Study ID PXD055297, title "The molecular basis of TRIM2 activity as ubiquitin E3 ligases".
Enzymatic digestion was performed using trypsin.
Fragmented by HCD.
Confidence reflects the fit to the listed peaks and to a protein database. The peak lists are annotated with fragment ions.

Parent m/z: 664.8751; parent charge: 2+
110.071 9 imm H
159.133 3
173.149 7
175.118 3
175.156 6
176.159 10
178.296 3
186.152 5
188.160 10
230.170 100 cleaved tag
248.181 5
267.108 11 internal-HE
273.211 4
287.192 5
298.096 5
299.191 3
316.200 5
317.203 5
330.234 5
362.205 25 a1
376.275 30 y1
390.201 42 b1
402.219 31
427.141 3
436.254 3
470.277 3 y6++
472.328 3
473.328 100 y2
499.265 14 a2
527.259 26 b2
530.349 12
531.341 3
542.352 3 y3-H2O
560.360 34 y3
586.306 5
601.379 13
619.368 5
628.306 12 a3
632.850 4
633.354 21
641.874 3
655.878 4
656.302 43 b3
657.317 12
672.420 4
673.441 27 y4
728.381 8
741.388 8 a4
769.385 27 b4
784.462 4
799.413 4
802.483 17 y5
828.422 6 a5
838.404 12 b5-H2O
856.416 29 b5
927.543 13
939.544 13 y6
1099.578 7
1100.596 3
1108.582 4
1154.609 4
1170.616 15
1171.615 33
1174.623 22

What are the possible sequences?
- [+229.1629]-C[+57.0215]HELSPK[+229.1629] | firm, 99%

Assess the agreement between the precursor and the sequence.
A theoretical m/z of 664.8735 puts the error at +2.4 ppm.

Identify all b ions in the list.
b1, b2, b3, b4 and b5.